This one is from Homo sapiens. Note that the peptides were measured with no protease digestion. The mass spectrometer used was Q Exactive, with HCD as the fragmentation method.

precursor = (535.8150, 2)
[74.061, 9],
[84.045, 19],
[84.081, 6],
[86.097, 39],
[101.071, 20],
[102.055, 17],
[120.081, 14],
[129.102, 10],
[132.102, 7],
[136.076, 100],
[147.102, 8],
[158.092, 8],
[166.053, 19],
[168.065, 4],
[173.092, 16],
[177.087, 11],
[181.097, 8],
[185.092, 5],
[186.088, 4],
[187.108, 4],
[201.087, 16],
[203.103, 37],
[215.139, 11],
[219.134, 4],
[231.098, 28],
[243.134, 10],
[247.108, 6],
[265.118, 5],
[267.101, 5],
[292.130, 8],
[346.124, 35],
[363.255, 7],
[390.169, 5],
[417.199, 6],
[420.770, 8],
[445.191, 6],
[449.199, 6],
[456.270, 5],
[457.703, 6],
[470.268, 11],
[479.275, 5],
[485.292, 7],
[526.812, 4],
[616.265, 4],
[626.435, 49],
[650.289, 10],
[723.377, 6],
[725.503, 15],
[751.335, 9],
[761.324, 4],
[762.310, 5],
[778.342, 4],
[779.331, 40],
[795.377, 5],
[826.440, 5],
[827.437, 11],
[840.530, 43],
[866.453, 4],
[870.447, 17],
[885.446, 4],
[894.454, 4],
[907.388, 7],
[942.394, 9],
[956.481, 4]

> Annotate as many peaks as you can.
y1 (132.102) | y5 (626.435) | y6 (725.503) | y6(2+) (363.255) | y7 (840.530) | y7(2+) (420.770) | y8(2+) (485.292) | b2 (231.098) | b3 (346.124) | b4 (445.191) | b7 (826.440) | b8(2+) (470.268) | a1 (74.061) | a2 (203.103) | a4 (417.199) | prec-18(2+) (526.812) | immonium E-18 (84.045) | immonium K-17 (84.081) | immonium L/I (86.097) | immonium E (102.055)

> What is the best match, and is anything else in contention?
TEDVPRKLL
Certainty: 99%
Could also be: n/a

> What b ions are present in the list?
b2, b3, b4, b7 and b8.